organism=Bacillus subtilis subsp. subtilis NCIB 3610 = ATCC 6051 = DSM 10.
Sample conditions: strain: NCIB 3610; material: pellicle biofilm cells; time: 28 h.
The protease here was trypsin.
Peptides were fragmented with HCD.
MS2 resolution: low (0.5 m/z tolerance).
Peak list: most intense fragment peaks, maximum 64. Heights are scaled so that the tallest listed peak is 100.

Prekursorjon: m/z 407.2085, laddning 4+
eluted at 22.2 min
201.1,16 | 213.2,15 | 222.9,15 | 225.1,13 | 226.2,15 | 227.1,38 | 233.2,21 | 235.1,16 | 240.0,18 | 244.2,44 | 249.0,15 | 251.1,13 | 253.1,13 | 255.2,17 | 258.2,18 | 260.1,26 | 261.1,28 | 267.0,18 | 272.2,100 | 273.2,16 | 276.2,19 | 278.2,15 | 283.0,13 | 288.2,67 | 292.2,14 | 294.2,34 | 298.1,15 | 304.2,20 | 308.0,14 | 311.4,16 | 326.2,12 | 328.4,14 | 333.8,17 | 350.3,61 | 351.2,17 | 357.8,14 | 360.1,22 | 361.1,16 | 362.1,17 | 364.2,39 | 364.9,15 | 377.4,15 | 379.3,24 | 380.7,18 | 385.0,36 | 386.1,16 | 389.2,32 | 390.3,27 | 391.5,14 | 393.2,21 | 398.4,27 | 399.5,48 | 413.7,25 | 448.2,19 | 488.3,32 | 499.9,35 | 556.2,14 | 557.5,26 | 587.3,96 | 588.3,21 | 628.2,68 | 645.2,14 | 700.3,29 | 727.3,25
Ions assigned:
272.2: y2
385.0: y3
628.2: y5
727.3: b7
364.2: b7(2+)
413.7: b8(2+)
499.9: b10(2+)
557.5: b11(2+)
Peptide call: VRGHGGYVGDDQIPR
Reliability: highly likely
PTMs: none; Calculated monoisotopic mass: 1624.8070 Da; Precursor error: -1.3 ppm; Explained intensity: 22%; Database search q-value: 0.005